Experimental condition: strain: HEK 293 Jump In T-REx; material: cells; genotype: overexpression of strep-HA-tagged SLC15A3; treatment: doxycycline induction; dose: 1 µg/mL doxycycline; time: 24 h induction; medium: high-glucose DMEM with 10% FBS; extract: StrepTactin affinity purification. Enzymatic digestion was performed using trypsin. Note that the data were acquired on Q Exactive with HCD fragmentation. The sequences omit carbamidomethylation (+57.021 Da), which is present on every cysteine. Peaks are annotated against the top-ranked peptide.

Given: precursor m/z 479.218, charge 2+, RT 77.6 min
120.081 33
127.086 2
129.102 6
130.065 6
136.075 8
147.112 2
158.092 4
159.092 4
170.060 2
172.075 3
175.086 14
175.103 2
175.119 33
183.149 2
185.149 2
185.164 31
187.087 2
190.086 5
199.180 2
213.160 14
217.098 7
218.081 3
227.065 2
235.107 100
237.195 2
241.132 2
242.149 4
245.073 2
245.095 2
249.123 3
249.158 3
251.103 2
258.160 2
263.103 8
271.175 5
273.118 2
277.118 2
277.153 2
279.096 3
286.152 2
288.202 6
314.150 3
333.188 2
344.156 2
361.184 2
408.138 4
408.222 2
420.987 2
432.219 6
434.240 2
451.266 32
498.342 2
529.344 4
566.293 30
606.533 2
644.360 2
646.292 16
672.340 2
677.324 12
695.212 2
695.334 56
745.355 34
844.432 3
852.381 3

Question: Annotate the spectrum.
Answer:
- imm. F, 120.081
- imm. Y, 136.075
- y1-NH3, 158.092
- y1, 175.119
- a2, 235.107
- b2-H2O, 245.095
- internal-FE-CO, 249.123
- internal-YI-CO, 249.158
- internal-DY-CO, 251.103
- b2, 263.103
- y2-NH3, 271.175
- internal-FE, 277.118
- internal-YI, 277.153
- internal-DY, 279.096
- y2, 288.202
- internal-EDY, 408.138
- y3-NH3, 434.240
- y3, 451.266
- y4, 566.293
- y5-H2O, 677.324
- y5, 695.334

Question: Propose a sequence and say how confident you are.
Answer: DFEDYIR
Confidence: near certain, 99%

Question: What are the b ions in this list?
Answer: b2.

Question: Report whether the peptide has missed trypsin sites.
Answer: Count: 0.